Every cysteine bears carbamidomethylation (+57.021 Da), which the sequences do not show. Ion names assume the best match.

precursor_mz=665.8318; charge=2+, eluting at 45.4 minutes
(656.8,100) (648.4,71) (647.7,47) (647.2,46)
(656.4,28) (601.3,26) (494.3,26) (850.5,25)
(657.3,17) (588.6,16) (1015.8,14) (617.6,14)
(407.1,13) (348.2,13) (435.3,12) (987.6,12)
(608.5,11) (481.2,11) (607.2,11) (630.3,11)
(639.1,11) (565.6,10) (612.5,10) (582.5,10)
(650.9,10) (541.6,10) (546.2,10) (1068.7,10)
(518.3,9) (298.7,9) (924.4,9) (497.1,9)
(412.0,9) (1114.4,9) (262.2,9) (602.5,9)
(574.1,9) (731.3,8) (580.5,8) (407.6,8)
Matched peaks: y3 +PYK (407.1) | y4 +S (494.3) | y6 +PG (648.4) | y8 +TT (850.5) | y9 +H (987.6) | y11 2+ +TL (601.3) | b4 (481.2) | b5 +T (582.5) | b9 (924.4) | y6-H2O (630.3) | y7-H2O (731.3) | parent-H2O 2+ (656.8)
Leading candidate: [Acetyl]-STLHTTPGSPYK [confident]
Modifications: acetylation on the N-terminus
Formula: C59H91N15O20
Cleavages seen: 7 of 11
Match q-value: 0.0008
Protein's organism: Prymnesium parvum
Precursor neutral mass: 1329.649 Da

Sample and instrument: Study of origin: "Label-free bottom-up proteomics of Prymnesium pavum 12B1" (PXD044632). The sample was obtained from Prymnesium parvum. Sample conditions: strain: 12B1; material: lyophilized cell pellet; extract: tryptic peptides (urea/SDS lysate). The digesting enzyme was trypsin. Instrument: Orbitrap Fusion; fragmentation: CID. Low-resolution MS/MS; allow 0.5 m/z on fragment masses.